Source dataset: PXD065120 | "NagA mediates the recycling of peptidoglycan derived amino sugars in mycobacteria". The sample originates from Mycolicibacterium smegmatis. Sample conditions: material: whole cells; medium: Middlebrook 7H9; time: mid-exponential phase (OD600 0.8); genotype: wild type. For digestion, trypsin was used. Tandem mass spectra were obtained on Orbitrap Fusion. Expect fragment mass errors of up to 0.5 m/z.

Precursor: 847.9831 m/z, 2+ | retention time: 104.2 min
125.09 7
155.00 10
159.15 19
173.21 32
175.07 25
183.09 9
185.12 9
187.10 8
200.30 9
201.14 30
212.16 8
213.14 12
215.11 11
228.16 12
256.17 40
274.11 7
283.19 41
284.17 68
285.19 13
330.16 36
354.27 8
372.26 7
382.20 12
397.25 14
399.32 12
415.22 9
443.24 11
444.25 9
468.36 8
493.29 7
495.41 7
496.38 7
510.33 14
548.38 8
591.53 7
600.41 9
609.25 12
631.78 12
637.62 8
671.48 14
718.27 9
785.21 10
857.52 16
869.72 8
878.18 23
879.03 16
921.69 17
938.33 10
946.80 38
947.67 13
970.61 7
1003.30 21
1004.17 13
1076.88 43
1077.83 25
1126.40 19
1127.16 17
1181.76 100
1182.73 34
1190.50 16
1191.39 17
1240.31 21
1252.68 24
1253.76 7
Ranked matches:
1) SLEIAPNLWAGVGLVR, probability 99%
Modified residues: none
Error: +0.1 ppm
Explained intensity: 40%
Bonds covered: 11 of 15
Observed mass: 1693.952 Da
Residues whose order the peaks leave open: S1-L2, P6-N7, G11-V12, G13-L14
Assignments:
mz,ion
159.15,immonium W
173.21,a2+
175.07,y1+
183.09,b2-H2O+
201.14,b2+
256.17,y2-H2O+
274.11,y2+
330.16,b3+
415.22,a4+
443.24,b4+
444.25,y4+
591.53,y11++
600.41,y6+
671.48,y7+
857.52,y8+
970.61,y9+
1181.76,y11+
1182.73,y11+ 13C
1252.68,y12+
1253.76,y12+ 13C